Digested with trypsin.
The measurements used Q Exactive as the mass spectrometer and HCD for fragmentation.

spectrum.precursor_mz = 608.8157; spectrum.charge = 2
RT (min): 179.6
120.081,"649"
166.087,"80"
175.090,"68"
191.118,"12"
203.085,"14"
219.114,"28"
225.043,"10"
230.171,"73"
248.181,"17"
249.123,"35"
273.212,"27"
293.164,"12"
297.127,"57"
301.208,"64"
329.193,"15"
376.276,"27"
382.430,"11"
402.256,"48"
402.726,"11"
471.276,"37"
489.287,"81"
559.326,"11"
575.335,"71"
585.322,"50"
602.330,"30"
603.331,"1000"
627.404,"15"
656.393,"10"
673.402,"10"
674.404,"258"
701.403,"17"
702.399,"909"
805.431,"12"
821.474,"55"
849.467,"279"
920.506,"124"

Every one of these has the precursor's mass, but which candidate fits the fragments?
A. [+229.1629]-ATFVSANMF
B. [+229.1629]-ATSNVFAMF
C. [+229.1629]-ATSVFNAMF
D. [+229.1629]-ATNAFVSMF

B, namely [+229.1629]-ATSNVFAMF. Matched b and y ion counts: 5 for A, 9 for B, 7 for C and 5 for D.

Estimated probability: 0.99
Ion assignments: y1 (166.087) | y2 (297.127) | b1 (301.208) | b2 (402.256) | b3 (489.287) | b4 (603.331) | b5 (702.399) | b6 (849.467) | b7 (920.506) | b3-H2O (471.276) | b4-H2O (585.322) | a1 (273.212) | a4 (575.335) | a5 (674.404) | a6 (821.474) | int AM-CO (175.090) | int FA-CO (191.118) | int AM (203.085) | int FA (219.114) | Imm-F (120.081) | intact tag (230.171)